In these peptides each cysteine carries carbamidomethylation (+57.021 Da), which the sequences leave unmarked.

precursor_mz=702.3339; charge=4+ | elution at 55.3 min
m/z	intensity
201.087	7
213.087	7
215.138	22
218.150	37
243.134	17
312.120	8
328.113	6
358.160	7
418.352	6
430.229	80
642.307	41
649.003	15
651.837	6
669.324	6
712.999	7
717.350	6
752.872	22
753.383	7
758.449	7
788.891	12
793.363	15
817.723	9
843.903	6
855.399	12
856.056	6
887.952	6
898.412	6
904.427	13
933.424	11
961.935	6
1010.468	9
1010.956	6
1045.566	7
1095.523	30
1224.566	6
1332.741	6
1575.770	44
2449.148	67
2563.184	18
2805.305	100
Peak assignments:
213.087,DP internal
215.138,a(2)
218.150,y(2)
243.134,b(2)
328.113,DPD internal
358.160,b(3)
430.229,y(4)
642.307,y(6)
855.399,y(22)+++
898.412,y(23)+++
933.424,y(16)++
1095.523,y(10)
2449.148,y(21)
Sequence: IEDPDDKKPEDWDKPENIPDPDAK (0.90)
Mods: none
Formula: C122H184N30O46
Bonds covered: 8 of 23
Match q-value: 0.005
Measured neutral mass: 2805.306 Da

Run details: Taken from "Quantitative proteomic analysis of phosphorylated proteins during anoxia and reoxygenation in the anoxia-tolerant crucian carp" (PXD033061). Sample source (organism): Carassius carassius. Cleaved with trypsin. These spectra were measured on Q Exactive.